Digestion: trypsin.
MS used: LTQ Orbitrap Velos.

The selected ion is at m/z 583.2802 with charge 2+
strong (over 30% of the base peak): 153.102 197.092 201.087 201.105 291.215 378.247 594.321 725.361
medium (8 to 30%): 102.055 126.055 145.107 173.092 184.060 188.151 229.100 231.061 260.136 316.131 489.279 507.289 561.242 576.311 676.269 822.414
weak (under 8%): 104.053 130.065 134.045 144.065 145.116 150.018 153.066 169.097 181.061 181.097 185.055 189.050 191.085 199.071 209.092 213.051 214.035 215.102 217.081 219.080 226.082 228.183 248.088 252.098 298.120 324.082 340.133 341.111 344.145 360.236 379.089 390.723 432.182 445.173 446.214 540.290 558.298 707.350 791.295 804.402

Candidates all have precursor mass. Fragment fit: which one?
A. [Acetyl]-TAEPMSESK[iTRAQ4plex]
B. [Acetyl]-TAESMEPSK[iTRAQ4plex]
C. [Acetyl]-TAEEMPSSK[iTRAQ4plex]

Answer: A
b and y ion matches: 9 for A, 6 for B and 6 for C.

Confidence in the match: very high, 99%
Fragment ions:
378.247	y2
197.092	b2-H2O
594.321	y4
201.105	internal PM-CO
291.215	y1
201.087	internal AE
725.361	y5
822.414	y6
507.289	y3
229.100	internal PM
489.279	y3-H2O
102.055	immonium E
316.131	internal PMS
173.092	internal AE-CO
576.311	y4-H2O
707.350	y5-H2O
360.236	y2-H2O
344.145	b3
104.053	immonium M
217.081	internal SE
298.120	internal PMS-H2O
804.402	y6-H2O
215.102	b2
219.080	internal MS
199.071	internal SE-H2O
144.065	b1
191.085	internal MS-CO
445.173	internal EPMS